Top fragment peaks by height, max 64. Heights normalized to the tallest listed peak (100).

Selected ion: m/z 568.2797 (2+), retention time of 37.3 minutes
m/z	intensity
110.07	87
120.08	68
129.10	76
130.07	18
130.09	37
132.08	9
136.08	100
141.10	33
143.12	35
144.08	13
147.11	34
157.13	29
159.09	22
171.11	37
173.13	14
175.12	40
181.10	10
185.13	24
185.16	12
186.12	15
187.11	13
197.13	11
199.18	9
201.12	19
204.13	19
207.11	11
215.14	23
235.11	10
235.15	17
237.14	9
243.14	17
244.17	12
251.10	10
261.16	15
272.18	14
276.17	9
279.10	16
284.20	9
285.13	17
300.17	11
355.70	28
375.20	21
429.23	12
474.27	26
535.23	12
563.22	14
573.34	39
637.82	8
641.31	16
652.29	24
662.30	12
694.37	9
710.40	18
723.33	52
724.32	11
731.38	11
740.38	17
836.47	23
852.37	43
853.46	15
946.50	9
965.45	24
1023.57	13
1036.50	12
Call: YDFHVVNGGK, confident, 99%
Error: -0.8 ppm
Share of listed intensity explained: 46%
Ions assigned: 110.07 (imm H) | 120.08 (imm F) | 129.10 (y1-H2O) | 130.09 (y1-NH3) | 136.08 (imm Y) | 147.11 (y1) | 186.12 (y2-H2O) | 187.11 (y2-NH3) | 204.13 (y2) | 251.10 (a2) | 261.16 (y3) | 279.10 (b2) | 355.70 (y7++) | 375.20 (y4) | 429.23 (y8++) | 474.27 (y5) | 535.23 (a4) | 563.22 (b4) | 573.34 (y6) | 662.30 (b5) | 710.40 (y7)

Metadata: The proteins had been digested by trypsin. The method of fragmentation was HCD.